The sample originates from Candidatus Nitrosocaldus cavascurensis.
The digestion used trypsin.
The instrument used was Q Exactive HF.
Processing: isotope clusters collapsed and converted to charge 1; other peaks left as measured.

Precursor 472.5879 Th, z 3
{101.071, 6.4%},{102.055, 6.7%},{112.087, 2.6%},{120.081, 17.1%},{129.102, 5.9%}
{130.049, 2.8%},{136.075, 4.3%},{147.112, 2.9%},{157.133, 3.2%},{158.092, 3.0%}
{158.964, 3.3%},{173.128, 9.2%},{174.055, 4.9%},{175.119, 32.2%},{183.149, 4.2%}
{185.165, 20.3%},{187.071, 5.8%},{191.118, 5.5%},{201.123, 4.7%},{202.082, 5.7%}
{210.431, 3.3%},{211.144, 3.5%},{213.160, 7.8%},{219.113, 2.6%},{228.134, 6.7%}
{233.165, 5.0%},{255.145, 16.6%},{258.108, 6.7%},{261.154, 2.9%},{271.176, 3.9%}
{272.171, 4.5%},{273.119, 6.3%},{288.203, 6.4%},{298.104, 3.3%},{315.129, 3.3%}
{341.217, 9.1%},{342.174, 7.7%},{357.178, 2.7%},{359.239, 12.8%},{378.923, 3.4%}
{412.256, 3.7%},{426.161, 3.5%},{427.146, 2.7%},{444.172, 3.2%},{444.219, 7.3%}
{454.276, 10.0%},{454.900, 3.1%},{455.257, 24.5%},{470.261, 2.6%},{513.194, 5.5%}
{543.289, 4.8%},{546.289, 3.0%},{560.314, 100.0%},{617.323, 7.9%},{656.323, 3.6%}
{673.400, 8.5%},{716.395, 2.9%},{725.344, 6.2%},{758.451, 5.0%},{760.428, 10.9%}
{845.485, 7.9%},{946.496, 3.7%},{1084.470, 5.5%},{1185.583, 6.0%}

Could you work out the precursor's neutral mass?
The value is 1414.742 Da, the product of (m/z − 1.00728) and 3.

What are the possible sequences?
IVQEGESISNAIR
Match confidence: confident

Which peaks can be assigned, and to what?
101.071 immonium Q | 102.055 immonium E | 112.087 immonium R-17 | 158.092 y1-17 | 173.128 SI-28 internal | 175.119 y1 | 185.165 a2 | 187.071 EG internal | 201.123 SI internal | 202.082 SN internal | 213.160 b2 | 228.134 VQ internal | 258.108 QE internal | 271.176 y2-17 | 273.119 SNA internal | 288.203 y2 | 315.129 QEG internal | 341.217 b3 | 357.178 VQE internal | 359.239 y3 | 444.172 QEGE internal | 470.261 b4 | 543.289 y5-17 | 560.314 y5 | 656.323 b6 | 673.400 y6 | 725.344 b7-18 | 760.428 y7 | 946.496 y9 | 1185.583 y11-18

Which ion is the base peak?
m/z 560.314 is y5: the last 5 residues (SNAIR), charge 1+.